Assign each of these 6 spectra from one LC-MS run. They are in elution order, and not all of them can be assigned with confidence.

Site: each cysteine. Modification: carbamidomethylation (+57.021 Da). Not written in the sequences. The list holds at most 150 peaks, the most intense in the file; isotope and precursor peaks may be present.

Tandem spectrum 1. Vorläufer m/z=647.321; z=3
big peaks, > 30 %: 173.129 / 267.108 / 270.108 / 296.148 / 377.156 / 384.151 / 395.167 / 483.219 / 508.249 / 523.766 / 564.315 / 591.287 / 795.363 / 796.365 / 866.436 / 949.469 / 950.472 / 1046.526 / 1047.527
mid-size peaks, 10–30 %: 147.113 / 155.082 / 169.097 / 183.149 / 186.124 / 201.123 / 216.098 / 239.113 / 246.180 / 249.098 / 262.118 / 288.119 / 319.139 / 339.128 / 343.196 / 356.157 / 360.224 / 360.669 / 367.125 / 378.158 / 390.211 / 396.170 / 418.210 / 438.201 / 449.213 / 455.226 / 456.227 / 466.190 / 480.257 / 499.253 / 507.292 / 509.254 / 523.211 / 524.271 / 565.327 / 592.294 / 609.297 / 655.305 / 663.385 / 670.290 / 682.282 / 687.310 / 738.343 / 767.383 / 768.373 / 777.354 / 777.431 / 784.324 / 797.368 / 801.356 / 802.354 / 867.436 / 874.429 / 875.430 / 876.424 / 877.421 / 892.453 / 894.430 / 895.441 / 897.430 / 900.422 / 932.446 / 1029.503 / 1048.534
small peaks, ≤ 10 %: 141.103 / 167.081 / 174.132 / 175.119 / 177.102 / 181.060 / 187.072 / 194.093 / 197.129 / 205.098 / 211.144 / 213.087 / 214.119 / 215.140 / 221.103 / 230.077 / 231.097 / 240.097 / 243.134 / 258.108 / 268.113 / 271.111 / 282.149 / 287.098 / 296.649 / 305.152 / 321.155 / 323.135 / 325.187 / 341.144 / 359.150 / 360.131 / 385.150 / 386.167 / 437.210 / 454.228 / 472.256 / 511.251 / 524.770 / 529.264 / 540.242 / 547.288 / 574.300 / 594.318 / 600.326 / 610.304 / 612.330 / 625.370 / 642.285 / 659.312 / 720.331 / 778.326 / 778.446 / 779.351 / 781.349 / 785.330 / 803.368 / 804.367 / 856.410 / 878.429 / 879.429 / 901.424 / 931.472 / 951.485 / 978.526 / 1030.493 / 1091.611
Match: HEQLTEGVPGDNVGFNVK
Confidence in the match: 0.99
Molecular formula: C84H130N24O29
Theoretical neutral mass: 1938.9436 Da
Share of listed intensity explained: 70%
Bond coverage: 16 of 17
Taxon: Madurella mycetomatis
Precursor neutral mass: 1938.941 Da
Termini: one end was not made by the enzyme
Stretches of unproven order: H1-E2
Ion assignments:
y1: 147.113
PG internal: 155.082
GF-28 internal: 177.102
NV-28 internal: 186.124
EG internal: 187.072
VP internal: 197.129
GF internal: 205.098
TE-18 internal: 213.087
NV internal: 214.119
LT internal: 215.140
DN internal: 230.077
TE internal: 231.097
a2: 239.113
EQ-18 internal: 240.097
y2: 246.180
b2-18: 249.098
EQ internal: 258.108
FN internal: 262.118
b2: 267.108
b2 iso1: 268.113
PGD internal: 270.108
PGD internal iso1: 271.111
GDN internal: 287.098
TEG internal: 288.119
b5-18(2+): 296.148
b5-18(2+) iso1: 296.649
b5(2+): 305.152
GFN internal: 319.139
y3-17: 343.196
y3: 360.224
b6-18(2+): 360.669
b3-18: 377.156
b3-18 iso1: 378.158
PGDN internal: 384.151
GDNV internal: 386.167
b3: 395.167
b3 iso1: 396.170
NVGF internal: 418.210
a4: 480.257
PGDNV internal: 483.219
y4: 507.292
b4: 508.249
b4 iso1: 509.254
y10(2+): 523.766
y10(2+) iso1: 524.271
y10(2+) iso2: 524.770
PGDNVG internal: 540.242
y5-17: 547.288
y5: 564.315
b5-18: 591.287
b5-18 iso1: 592.294
b5: 609.297
b5 iso1: 610.304
y6: 663.385
b6-18: 720.331
b6: 738.343
b7-18: 777.354
y7: 777.431
b7-17: 778.326
b7: 795.363
b7 iso1: 796.365
b7 iso2: 797.368
a8: 866.436
a8 iso1: 867.436
b8-18: 876.424
b8-18 iso1: 877.421
b8-18 iso2: 878.429
b8-18 iso3: 879.429
y8: 892.453
b8: 894.430
b8 iso1: 895.441
b17(2+): 897.430
y9-18: 931.472
y9-17: 932.446
y9: 949.469
y9 iso1: 950.472
y10-17: 1029.503
b10-18: 1030.493
y10: 1046.526
y10 iso1: 1047.527
y10 iso2: 1048.534

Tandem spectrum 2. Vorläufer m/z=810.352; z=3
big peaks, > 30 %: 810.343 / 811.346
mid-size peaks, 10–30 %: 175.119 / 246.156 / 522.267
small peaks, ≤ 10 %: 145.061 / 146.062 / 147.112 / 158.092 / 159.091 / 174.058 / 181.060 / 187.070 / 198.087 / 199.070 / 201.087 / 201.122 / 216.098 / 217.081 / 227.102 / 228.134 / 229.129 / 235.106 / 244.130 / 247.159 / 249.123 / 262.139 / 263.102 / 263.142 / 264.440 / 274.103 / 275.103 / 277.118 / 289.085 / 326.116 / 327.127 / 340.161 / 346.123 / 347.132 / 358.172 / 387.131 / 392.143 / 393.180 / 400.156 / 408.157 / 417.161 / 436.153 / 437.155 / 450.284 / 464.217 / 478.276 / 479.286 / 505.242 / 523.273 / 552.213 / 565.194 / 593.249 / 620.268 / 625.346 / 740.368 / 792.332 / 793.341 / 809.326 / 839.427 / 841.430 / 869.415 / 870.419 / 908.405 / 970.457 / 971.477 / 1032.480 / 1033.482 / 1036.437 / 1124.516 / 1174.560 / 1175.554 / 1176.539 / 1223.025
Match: LNIHFDEYSGESQ[Deamidated]VSEEAMDK
Confidence in the match: 0.85
Other candidates: LNIHFDEYSGESQVSEEAMDK with an M+1 precursor (0.05)
The 1 Da shift has two readings: isotope or deamidation.
Molecular formula: C103H153N25O41S
Theoretical neutral mass: 2428.0377 Da
Share of listed intensity explained: 14%
Bond coverage: 12 of 20
Taxon: Madurella mycetomatis
Precursor neutral mass: 2428.034 Da
Stretches of unproven order: L1-N2, I3-H4, S9-G10, E11-Q13, V14-E17
Ion assignments (best match):
y1: 147.112
b2: 228.134
y2-18: 244.130
y2: 262.139
y2 iso1: 263.142
SGE internal: 274.103
ESQ[Deamidated] internal: 346.123
FDE internal: 392.143
y3: 393.180
SEEA internal: 417.161
a4: 450.284
y4: 464.217
b4: 478.276
b5: 625.346
b6: 740.368
b7: 869.415
b7 iso1: 870.419
y8: 908.405
b8: 1032.480
b8 iso1: 1033.482
b10: 1176.539

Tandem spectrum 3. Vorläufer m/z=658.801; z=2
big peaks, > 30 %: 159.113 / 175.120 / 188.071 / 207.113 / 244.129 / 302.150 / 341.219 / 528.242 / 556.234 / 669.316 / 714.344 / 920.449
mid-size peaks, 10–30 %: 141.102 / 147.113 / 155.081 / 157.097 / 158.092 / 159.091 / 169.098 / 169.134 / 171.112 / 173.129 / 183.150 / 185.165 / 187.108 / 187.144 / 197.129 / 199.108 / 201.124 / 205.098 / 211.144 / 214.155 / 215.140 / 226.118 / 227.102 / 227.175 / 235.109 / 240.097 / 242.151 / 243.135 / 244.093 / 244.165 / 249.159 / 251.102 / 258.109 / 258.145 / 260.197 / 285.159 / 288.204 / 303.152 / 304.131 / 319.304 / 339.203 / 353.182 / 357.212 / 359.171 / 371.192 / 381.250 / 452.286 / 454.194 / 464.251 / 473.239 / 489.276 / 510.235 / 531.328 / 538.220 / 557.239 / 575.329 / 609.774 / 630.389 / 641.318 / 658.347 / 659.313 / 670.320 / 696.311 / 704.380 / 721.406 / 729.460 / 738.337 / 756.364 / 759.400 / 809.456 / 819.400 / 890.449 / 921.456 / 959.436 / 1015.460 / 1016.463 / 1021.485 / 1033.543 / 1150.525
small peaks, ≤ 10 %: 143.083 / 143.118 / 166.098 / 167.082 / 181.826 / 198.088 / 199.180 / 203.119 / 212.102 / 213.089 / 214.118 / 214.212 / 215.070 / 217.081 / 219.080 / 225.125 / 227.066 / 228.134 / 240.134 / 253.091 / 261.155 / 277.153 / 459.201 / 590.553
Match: TTTDHISMAGPW
Confidence in the match: 0.99
Molecular formula: C57H85N15O19S
Theoretical neutral mass: 1315.5867 Da
Share of listed intensity explained: 21%
Bond coverage: 6 of 11
Taxon: Madurella mycetomatis
Precursor neutral mass: 1315.587 Da
Termini: one end was not made by the enzyme
Stretches of unproven order: T1-H5, M8-A9
Ion assignments:
imm(W): 159.091
y1: 205.098
y2: 302.150
y2 iso1: 303.152
y3: 359.171
a5: 528.242
b5-18: 538.220
b5: 556.234
b5 iso1: 557.239
b6: 669.316
b6 iso1: 670.320
b7-18: 738.337
b7: 756.364
b10: 1015.460
b10 iso1: 1016.463

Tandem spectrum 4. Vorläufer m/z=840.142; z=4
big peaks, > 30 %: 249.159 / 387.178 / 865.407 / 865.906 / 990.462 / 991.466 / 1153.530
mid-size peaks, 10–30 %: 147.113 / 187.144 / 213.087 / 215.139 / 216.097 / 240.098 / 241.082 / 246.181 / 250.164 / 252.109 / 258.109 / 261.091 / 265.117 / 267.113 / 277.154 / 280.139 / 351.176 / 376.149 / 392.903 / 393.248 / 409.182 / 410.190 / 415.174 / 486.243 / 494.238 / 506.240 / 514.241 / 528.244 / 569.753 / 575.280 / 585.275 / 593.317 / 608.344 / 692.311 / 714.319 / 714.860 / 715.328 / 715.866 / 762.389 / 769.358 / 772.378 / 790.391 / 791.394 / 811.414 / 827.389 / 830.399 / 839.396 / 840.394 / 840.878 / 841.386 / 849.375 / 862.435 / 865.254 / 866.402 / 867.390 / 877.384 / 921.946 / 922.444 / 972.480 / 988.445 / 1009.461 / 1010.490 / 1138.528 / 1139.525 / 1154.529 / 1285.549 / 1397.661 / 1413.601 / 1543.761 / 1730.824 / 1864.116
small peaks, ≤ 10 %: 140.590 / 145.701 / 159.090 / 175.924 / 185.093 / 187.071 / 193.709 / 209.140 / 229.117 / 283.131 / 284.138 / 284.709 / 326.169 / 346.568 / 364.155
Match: YIYGGHVAEYMETLADDDEERYKSQFVK with an M+1 precursor
Confidence in the match: 0.90
Molecular formula: C150H218N36O50S
Theoretical neutral mass: 3355.5343 Da
Share of listed intensity explained: 41%
Bond coverage: 13 of 27
Taxon: Madurella mycetomatis
Precursor neutral mass: 3356.539 Da (M+1 peak)
Stretches of unproven order: Y1-I2, Y3-V7, A8-E9, M11-E12, A15-D16, D18-K23, S24-Q25
Ion assignments:
y1: 147.113
y2: 246.181
a2: 249.159
a2 iso1: 250.164
GGH internal: 252.109
b2: 277.154
GGHV internal: 351.176
y3: 393.248
YGGH internal: 415.174
y5: 608.344
y11(2+): 714.860
a7: 762.389
y12(2+): 772.378
b7: 790.391
b7 iso1: 791.394
y14(2+): 865.407
y14(2+) iso1: 865.906
y14(2+) iso2: 866.402
y15(2+): 921.946
y15(2+) iso1: 922.444
y16(2+): 972.480
b9: 990.462
b9 iso1: 991.466
b10: 1153.530
b10 iso1: 1154.529
b12: 1413.601
y12: 1543.761

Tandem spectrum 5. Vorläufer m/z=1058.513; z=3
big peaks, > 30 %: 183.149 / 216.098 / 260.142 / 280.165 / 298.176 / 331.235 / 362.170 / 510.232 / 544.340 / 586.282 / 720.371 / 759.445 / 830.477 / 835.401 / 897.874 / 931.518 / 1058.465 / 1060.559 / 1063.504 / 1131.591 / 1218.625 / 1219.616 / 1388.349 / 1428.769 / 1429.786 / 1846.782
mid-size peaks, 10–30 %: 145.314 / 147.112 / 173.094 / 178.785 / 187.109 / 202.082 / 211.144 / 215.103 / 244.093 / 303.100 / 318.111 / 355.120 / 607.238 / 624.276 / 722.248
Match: MKVDFVDVEYADENSPLSAETASQNVALK with an M+3 precursor
Confidence in the match: 0.95
Molecular formula: C137H216N34O50S
Theoretical neutral mass: 3169.5125 Da
Share of listed intensity explained: 71%
Bond coverage: 14 of 28
Taxon: Madurella mycetomatis
Precursor neutral mass: 3172.517 Da (M+3 peak)
Stretches of unproven order: M1-K2, V3-V6, V8-E9, Y10-S15, P16-L17, S23-Q24, N25-V26, A27-L28
Ion assignments:
y1: 147.112
TA internal: 173.094
PL-28 internal: 183.149
VD-28 internal: 187.109
NS internal: 202.082
PL internal: 211.144
VD internal: 215.103
SQ internal: 216.098
EN internal: 244.093
b2: 260.142
SPL-18 internal: 280.165
SPL internal: 298.176
y3: 331.235
VDF internal: 362.170
y5: 544.340
b6: 720.371
y7: 759.445
y8: 830.477
b7: 835.401
y9: 931.518
y10: 1060.559
b9: 1063.504
y11: 1131.591
y12: 1218.625
y14: 1428.769

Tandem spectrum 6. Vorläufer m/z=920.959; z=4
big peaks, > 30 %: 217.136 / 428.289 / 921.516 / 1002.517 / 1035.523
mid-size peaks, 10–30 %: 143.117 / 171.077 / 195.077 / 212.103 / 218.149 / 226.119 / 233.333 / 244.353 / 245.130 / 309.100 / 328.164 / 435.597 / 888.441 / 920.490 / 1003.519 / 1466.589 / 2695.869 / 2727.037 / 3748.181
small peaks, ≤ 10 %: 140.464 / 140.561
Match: MIDKLTGEFIESTCVNPTFILEHPQMMSPLAK with an M+3 precursor
Confidence in the match: 0.60
Precursor neutral mass: 3679.807 Da (M+3 peak)
Ion assignments:
NP internal: 212.103
a2: 217.136
y2: 218.149
PQ internal: 226.119
b2: 245.130
y4: 428.289
b8: 888.441
y9: 1002.517
y9 iso1: 1003.519
b9: 1035.523

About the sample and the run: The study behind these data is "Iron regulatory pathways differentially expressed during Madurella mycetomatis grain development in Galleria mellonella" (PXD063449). Sample: Madurella mycetomatis. Conditions of this sample: strain: MM55; material: mycelia; treatment: iron limitation; time: 7 days; medium: iron-deplete yeast nitrogen base with glucose and glutamine, pH 6.5; extract: SDS lysate, FASP tryptic digest. Peptides were produced with trypsin as the protease. Measured on Q Exactive (HCD).